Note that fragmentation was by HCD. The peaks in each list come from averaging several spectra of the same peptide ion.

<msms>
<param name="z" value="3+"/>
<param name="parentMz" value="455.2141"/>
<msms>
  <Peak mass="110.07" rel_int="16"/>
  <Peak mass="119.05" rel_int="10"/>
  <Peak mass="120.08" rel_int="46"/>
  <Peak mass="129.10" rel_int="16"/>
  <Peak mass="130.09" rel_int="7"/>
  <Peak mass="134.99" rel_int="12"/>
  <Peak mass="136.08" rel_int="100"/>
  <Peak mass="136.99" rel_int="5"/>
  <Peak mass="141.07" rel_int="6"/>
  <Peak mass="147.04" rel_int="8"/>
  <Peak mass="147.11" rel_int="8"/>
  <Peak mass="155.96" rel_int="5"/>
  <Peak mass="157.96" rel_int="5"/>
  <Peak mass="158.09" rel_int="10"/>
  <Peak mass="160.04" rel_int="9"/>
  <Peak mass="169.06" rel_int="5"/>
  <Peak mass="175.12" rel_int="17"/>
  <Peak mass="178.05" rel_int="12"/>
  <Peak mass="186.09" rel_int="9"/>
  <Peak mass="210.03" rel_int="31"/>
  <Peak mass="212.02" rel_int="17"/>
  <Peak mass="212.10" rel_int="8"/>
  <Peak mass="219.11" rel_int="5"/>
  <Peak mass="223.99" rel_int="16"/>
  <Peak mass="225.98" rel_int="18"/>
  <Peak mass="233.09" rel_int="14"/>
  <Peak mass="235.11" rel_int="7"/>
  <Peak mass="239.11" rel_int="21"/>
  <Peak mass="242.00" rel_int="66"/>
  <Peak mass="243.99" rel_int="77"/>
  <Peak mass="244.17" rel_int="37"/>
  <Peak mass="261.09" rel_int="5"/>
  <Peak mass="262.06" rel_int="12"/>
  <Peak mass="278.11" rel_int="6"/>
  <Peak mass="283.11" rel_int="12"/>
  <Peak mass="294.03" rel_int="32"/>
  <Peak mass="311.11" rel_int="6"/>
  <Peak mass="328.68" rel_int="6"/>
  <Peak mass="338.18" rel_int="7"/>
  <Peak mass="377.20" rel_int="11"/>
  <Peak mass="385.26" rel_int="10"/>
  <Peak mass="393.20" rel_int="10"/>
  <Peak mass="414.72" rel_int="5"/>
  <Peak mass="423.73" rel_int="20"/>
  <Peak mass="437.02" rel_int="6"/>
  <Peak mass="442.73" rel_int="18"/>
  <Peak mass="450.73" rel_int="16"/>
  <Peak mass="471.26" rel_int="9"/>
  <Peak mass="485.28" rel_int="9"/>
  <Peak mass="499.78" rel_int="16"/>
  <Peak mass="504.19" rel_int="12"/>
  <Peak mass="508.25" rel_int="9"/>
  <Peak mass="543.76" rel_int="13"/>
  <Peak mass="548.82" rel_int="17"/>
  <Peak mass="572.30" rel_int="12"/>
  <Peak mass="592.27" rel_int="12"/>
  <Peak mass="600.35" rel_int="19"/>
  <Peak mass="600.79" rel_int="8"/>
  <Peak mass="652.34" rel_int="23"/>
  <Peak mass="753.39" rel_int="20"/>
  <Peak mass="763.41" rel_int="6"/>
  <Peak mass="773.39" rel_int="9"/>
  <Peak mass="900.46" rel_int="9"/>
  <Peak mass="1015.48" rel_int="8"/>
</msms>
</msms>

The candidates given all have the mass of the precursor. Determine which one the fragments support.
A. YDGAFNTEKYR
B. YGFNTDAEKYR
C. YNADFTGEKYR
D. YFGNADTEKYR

The answer is C, YNADFTGEKYR. Compare the matched b and y ions: 3 for A, 3 for B, 12 for C and 3 for D.

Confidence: 99%
Identified fragments: immonium F at 120.08, immonium Y at 136.08, y1-NH3 at 158.09, y1 at 175.12, b2-NH3 at 261.09, b2 at 278.11, y2 at 338.18, y6++ at 377.20, y7++ at 450.73, y8++ at 508.25, y9++ at 543.76, y10-NH3++ at 592.27, y10++ at 600.79, y5 at 652.34, y6 at 753.39, y7 at 900.46, y8 at 1015.48